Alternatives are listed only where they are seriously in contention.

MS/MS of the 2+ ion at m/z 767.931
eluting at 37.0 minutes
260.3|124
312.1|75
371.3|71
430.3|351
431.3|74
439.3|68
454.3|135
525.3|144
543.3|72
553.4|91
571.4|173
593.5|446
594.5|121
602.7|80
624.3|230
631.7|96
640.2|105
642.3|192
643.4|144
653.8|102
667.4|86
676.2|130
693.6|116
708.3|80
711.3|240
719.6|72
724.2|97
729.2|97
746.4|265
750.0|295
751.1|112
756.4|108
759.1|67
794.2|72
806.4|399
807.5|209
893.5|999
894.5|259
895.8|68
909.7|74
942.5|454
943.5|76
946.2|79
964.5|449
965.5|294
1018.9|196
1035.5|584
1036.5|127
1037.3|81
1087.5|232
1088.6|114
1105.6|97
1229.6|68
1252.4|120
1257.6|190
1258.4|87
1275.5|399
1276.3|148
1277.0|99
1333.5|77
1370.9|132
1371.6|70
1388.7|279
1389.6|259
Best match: LAVSEAASNVYGLLK
P(correct): 0.99
Alternative assignments: none close
Theoretical neutral mass: 1533.8403 Da; Matched intensity: 70%; Bond coverage: 9 of 14; From protein: Carnitine O-acetyltransferase, mitochondrial (Tb03.28C22.510, Q57WC6); Measured neutral mass: 1533.847 Da; Residues whose order the peaks leave open: L1-S4, N9-V10, G12-L13
Fragment matches: 260.3 -> y2+, 371.3 -> b4+, 430.3 -> y4+, 431.3 -> y4+ isotope, 543.3 -> a6+, 571.4 -> b6+, 593.5 -> y5+, 594.5 -> y5+ isotope, 624.3 -> b7-H2O+, 642.3 -> b7+, 711.3 -> b8-H2O+ or y14++, 729.2 -> b8+, 759.1 -> precursor-H2O++, 806.4 -> y7+, 807.5 -> y7+ isotope, 893.5 -> y8+, 894.5 -> y8+ isotope, 942.5 -> b10+, 943.5 -> b10+ isotope, 964.5 -> y9+, 965.5 -> y9+ isotope, 1035.5 -> y10+, 1036.5 -> y10+ isotope, 1087.5 -> b11-H2O+, 1088.6 -> b11-H2O+ isotope, 1105.6 -> b11+, 1257.6 -> b13-H2O+, 1258.4 -> b13-H2O+ isotope, 1275.5 -> b13+, 1276.3 -> b13+ isotope, 1371.6 -> b14-NH3+, 1388.7 -> b14+, 1389.6 -> b14+ isotope

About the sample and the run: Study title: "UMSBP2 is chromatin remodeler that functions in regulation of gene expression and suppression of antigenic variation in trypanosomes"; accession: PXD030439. This one is from Trypanosoma brucei. Experimental condition: material: cell lysate; treatment: affinity pull-down with TbUMSBP2 bait; extract: high-salt eluate, SDS-PAGE gel band, tryptic digest. Proteolytic enzyme: trypsin. Acquisition details: instrument LTQ Orbitrap, fragmentation CID. Fragment m/z values are accurate only to about 0.5.